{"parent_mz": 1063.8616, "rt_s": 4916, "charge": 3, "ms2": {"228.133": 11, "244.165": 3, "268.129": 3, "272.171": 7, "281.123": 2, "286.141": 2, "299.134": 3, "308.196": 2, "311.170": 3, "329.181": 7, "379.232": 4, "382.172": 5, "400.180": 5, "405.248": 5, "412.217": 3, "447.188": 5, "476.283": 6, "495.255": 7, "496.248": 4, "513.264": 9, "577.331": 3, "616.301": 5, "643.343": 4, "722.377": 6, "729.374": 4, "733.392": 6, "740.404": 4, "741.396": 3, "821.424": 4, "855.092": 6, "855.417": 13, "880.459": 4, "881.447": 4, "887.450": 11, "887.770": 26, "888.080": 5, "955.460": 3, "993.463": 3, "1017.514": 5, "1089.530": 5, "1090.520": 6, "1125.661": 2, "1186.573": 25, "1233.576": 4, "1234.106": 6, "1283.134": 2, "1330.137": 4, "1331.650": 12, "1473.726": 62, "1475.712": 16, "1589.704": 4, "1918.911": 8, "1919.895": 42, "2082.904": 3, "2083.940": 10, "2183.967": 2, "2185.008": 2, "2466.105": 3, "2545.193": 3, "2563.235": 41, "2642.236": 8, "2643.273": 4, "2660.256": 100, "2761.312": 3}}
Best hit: INTTTPPPLATYPSFDPSSANHFSNFLPR [90%]
Modified residues: none | Chemical formula: C146H213N37O44 | Precursor mass error: +2.0 ppm | Share of listed intensity explained: 34% | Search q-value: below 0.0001 | Source protein: Inositol polyphosphate-related phosphatase domain-containing protein (SMACR_01362, A0A8S8ZT53) | Position in protein: 321-349 | Neutral mass: 3188.563 Da
Annotation: b2 = 228.133; y2 = 272.171; int. PPL = 308.196; b3-18 = 311.170; b3 = 329.181; int. PPLA = 379.232; int. PPPL = 405.248; b4-18 = 412.217; int. PSFD = 447.188; int. PPPLA = 476.283; b5-18 = 513.264; int. PPPLAT = 577.331; int. PPLATY = 643.343; y6 = 733.392; y7 = 880.459; y8 = 1017.514; y24^2 = 1330.137; y13 = 1473.726; y17 = 1919.895; y23-17 = 2545.193; y24-17 = 2642.236

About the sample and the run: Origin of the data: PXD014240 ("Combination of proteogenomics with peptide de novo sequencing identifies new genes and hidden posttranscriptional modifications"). The sample under study is from Sordaria macrospora. Sample details: strain: R19027 (wild type); genotype: wild type; genome: PRJNA391581; material: mycelium; time: 7 days; medium: BMM liquid medium; method: trypsin digestion, pH 8. Enzyme: trypsin.